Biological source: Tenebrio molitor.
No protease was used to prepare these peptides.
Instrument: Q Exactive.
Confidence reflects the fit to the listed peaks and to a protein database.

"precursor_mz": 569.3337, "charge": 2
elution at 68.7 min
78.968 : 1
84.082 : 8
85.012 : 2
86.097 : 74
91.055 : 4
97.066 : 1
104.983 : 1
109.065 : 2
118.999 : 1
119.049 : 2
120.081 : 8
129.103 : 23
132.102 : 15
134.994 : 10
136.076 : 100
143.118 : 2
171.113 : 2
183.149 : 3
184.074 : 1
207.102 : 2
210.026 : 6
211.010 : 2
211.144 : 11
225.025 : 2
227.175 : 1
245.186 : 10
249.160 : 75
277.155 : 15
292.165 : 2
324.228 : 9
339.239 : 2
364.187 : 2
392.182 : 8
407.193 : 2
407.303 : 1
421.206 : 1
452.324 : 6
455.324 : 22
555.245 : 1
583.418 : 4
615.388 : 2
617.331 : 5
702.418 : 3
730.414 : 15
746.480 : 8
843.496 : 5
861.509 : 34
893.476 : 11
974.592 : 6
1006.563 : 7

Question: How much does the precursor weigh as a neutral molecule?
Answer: 1136.653 Da, from (m/z − 1.00728) × 2.

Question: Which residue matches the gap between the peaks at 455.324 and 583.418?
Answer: The match is lysine (K): gap 128.094, residue mass 128.095.

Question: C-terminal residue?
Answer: Leucine or isoleucine, i.e. L/I.

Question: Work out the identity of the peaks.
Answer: 132.10 y1, 245.19 y2, 455.32 y4, 583.42 y5, 746.48 y6, 861.51 y7, 974.59 y8, 277.16 b2, 392.18 b3, 555.25 b4, 893.48 b7, 1006.56 b8, 227.18 y2-H2O, 843.50 y7-H2O, 249.16 a2, 364.19 a3, 183.15 int. PL-CO, 211.14 int. PL, 292.17 int. YK, 324.23 int. PLL, 339.24 int. KPL, 407.19 int. DYK, 452.32 int. KPLL, 84.08 imm. K-NH3, 86.10 imm. L/I, 136.08 imm. Y

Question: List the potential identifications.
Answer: YLDYKPLLL
Probability: 99%